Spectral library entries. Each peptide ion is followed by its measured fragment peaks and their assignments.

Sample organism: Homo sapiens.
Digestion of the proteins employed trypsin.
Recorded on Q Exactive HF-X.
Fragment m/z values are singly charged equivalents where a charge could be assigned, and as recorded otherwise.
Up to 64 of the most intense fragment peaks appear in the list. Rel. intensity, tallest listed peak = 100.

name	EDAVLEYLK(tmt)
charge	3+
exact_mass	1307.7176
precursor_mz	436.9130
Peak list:
376.277 100 "y1"
136.076 72 "imm(Y)"
489.361 41 "y2"
230.171 21 "cleaved tag"
316.115 19 "b3"
120.081 14
369.178 12
102.055 11 "a1"
397.173 10 "b4-H2O"
652.425 9 "y3"
243.135 9 "LE internal"
245.078 8 "b2"
358.230 8
298.104 8 "b3-H2O"
471.315 5
415.183 5 "b4"
286.141 5 "DAV internal"
572.362 5
119.049 4
387.188 4 "a4"
249.161 4
215.140 4 "LE-CO internal"
331.255 4
351.167 3
143.118 3 "AV-CO internal"
227.067 3 "b2-H2O"
270.109 3
554.352 3
613.389 3
590.409 3
185.165 3 "VL-CO internal"
187.072 3 "DA internal"
248.182 3
247.197 3
213.160 3 "VL internal"
171.113 2 "AV internal"
265.119 2
247.109 2
215.010 2
356.110 2
359.250 2 "y1-NH3"
199.072 2
181.061 2
358.162 2
429.199 2
485.330 2
187.145 2
245.184 2 "y2^2"
317.203 2
528.268 2 "b5"
445.158 1
175.119 1
528.336 1
159.092 1
173.150 1
781.470 1 "y4"
544.332 1
414.293 1
719.430 1
510.257 1 "b5-H2O"
434.156 1
176.160 1
Est. probability: 99%

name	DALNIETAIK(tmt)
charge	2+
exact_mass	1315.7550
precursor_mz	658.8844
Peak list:
230.171 100 "cleaved tag"
248.182 93
376.277 86 "y1"
110.072 62
120.081 56
973.648 54
1072.717 52
489.361 47 "y2"
187.072 45 "b2"
945.653 44
228.135 42
661.447 40 "y4"
874.579 37
790.490 36 "y5"
300.156 31 "b3"
560.399 28 "y3"
175.120 28
460.289 28
200.140 27
159.077 25 "a2"
672.368 24
1219.786 23
575.316 16
213.088 16
414.200 15 "b4"
284.126 13
772.480 12 "y5-H2O"
255.134 11
846.584 10
369.179 10
787.546 9
315.260 9
903.575 8 "y6"
183.113 8
136.076 8
185.093 8
177.103 8
157.134 7
173.150 7
158.093 7
156.124 6
1044.722 6
271.176 6
282.147 6 "b3-H2O"
254.148 6
1191.790 6
185.129 6
955.637 6
296.198 6
587.430 6
685.500 6
341.111 6
186.154 6
367.162 5
205.098 5
187.145 5
770.428 5
155.126 5
759.400 5
183.150 5
917.474 5
176.160 4
733.342 4
559.436 4
Est. probability: 99%

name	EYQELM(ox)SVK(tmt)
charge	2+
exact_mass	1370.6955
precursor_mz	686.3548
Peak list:
376.277 100 "y1"
562.378 75 "y3"
645.415 68 "y4-CH4SO"
230.171 49 "cleaved tag"
101.071 44 "imm(Q)"
247.108 44
403.162 44 "b3-H2O"
258.109 41 "QE internal"
758.499 39 "y5-CH4SO"
265.119 38 "a2"
475.345 33 "y2"
275.103 32 "b2-H2O"
136.076 29 "imm(Y)"
241.082 27
1371.734 24
292.130 21 "YQ internal"
709.413 19 "y4"
887.542 18 "y6-CH4SO"
1157.595 16
421.173 15 "b3"
532.205 13 "b4-H2O"
175.119 13
354.167 12
240.098 11 "QE-H2O internal"
618.392 9
1214.608 9
180.102 9
230.114 9 "QE-CO internal"
544.367 9 "y3-H2O"
926.497 8
801.385 8
822.498 8 "y5"
557.362 8
293.114 7 "b2"
446.246 7
371.193 7 "QEL internal"
308.161 7
102.055 7 "a1"
658.410 6
869.531 6
342.178 6
997.587 6
900.454 6
1043.572 5
550.216 5 "b4"
213.087 5
243.135 5 "EL internal"
110.071 5
215.140 5 "EL-CO internal"
571.358 5
372.160 5
951.540 5 "y6"
359.204 5
181.098 5
1061.589 5 "y7-H2O"
353.182 5 "QEL-H2O internal"
418.251 4
326.172 4
197.129 4
1217.616 4
212.103 4
317.203 4
173.150 4
195.077 4
Est. probability: 99%

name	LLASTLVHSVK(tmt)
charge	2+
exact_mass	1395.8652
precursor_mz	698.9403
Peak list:
230.171 100 "cleaved tag"
806.454 78
903.507 68
471.314 67
584.398 53
358.230 45
562.378 36 "y3"
740.489 31
376.277 30 "y1"
1397.866 29
110.072 20 "imm(H)"
227.176 19 "b2"
175.119 18
199.181 17 "a2"
683.468 16
475.346 15 "y2"
709.401 14
1508.925 13
556.404 13
330.236 13
546.337 11
798.508 11 "y5"
886.481 10
789.428 9
681.427 9 "y4-H2O"
1282.865 9
102.055 9
1310.860 9
355.198 8
443.318 8
173.150 7
136.076 7
670.374 7
632.342 6
233.129 6
839.558 6
298.213 6 "b3"
747.406 6
188.160 6
729.396 5
242.114 5
284.161 5
746.420 5
529.310 5
248.181 5
650.350 5
171.077 5
186.153 4
692.373 4
1669.008 4
843.475 4
468.282 4 "b5-H2O"
1798.050 4
745.413 4
273.213 4
313.245 4
271.214 4
225.099 4
176.160 4
1453.922 4
112.087 4
486.297 3 "b5"
628.400 3
292.703 3
Est. probability: 99%